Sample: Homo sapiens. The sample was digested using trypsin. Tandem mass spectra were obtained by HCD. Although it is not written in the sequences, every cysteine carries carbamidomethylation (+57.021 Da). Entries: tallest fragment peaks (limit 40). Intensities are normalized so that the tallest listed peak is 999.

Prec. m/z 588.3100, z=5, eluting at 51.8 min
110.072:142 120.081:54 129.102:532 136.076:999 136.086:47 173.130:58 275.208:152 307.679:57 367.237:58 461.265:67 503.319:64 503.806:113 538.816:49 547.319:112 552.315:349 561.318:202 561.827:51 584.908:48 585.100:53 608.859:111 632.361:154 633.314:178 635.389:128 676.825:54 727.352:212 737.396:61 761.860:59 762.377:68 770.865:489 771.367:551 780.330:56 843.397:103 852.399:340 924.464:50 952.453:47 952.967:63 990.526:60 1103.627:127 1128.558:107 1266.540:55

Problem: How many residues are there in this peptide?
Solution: It contains 25 residues.

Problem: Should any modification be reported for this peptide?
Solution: Yes, the peptide is modified: acetylation on the N-terminus.

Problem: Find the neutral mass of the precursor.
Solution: The neutral mass is 2936.514 Da, from (m/z − 1.00728) × 5.

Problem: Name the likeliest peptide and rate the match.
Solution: [+42.0106]-TKLLHQTGLSLYSTSHGFYEEEVKK
How sure: 99%

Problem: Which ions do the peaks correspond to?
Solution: 275.208: y2 +KK | 503.319: y4 +EV | 632.361: y5 +E | 924.464: y7 +YE | 1128.558: y9 +GF | 633.314: y10²⁺ +H | 676.825: y11²⁺ +S | 727.352: y12²⁺ +T | 770.865: y13²⁺ +S | 852.399: y14²⁺ +Y | 952.453: y16²⁺ +SL | 635.389: b5 | 461.265: b8²⁺ +QTG | 561.318: b10²⁺ +LS | 129.102: y1-H2O | 307.679: y5-H2O²⁺ | 761.860: y13-H2O²⁺ | 843.397: y14-H2O²⁺ | 367.237: b3-H2O | 1103.627: b10-H2O | 552.315: b10-H2O²⁺ | 608.859: b11-H2O²⁺ | 584.908: precursor-NH3⁵⁺ | 110.072: imm. H | 120.081: imm. F | 136.076: imm. Y | 771.367: y13²⁺ 13C

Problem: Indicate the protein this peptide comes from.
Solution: Ethylmalonyl-CoA decarboxylase (ECHDC1, Q9NTX5), residues 21 to 45.

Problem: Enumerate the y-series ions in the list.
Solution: y2, y4, y5, y7, y9, y10, y11, y12, y13, y14 and y16.

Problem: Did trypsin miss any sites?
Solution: Yes, 2: after K2 and K24.

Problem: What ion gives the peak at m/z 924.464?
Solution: The ion observed at m/z 924.464 is y7. It represents the last 7 residues (YEEEVKK), charge 1+.